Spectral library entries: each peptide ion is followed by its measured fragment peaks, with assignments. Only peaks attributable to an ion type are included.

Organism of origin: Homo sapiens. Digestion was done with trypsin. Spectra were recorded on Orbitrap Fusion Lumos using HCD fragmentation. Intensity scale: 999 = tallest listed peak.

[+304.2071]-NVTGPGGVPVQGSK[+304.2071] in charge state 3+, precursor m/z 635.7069
155.08 38 int. GP
169.13 482 int. VP-CO
197.13 205 int. VP
212.10 115 int. GPG
228.13 29 int. VQ
269.12 44 int. GPGG
269.68 96 y2(2+)
305.21 53 whole tag
313.15 43 int. TGPG
325.19 233 int. PVQ
353.21 229 y4-H2O(2+)
362.22 108 y4(2+)
419.26 150 b1
451.32 219 y1
451.77 38 y6-NH3(2+)
460.28 347 y6(2+)
469.24 35 int. PVQGS
490.33 60 a2
518.33 280 b2
538.35 236 y2
577.36 34 y3-H2O
595.37 858 y3
601.36 144 b3-H2O
619.37 355 b3
658.38 88 b4-H2O
676.39 503 b4
705.42 75 y4-H2O
706.41 222 y4-NH3
723.43 455 y4
822.50 122 y5
830.47 115 b6
859.50 68 a7
887.49 999 b7
901.54 40 y6-H2O
902.53 30 y6-NH3
919.55 698 y6
958.56 306 a8
986.56 711 b8
1182.68 28 b10
Conf.: 0.99

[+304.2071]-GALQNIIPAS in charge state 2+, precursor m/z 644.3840
141.10 226 int. PA-CO
159.08 26 y2-H2O
169.10 334 int. PA
177.09 35 y2
243.11 67 int. QN
256.13 109 y3-H2O
274.14 670 y3
305.21 37 whole tag
362.24 31 b1
387.22 48 y4
433.27 326 b2
518.36 27 a3
546.36 372 b3
674.42 405 b4
760.46 69 a5
788.46 999 b5
873.55 182 a6
901.54 632 b6
986.63 37 a7
997.60 24 b7-NH3
1014.63 244 b7
Conf.: 0.99